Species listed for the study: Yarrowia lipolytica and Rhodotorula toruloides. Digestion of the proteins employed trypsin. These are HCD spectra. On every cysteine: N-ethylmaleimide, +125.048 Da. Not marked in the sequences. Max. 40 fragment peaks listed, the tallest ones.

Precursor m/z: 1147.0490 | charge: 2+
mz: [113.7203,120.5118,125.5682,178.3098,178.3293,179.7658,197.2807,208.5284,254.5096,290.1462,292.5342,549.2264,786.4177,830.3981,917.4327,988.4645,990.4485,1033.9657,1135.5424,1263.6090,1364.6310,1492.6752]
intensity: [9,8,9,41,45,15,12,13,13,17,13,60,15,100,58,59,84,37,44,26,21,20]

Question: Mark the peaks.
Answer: 290.1462 y2, 549.2264 y5, 830.3981 y8, 917.4327 y9, 988.4645 y10, 990.4485 y19²⁺, 1033.9657 y20²⁺, 1135.5424 y11, 1263.6090 y12, 1364.6310 y13

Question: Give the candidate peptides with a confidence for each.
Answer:
1. LLSPSSTDQTQFASPAISGDDR	high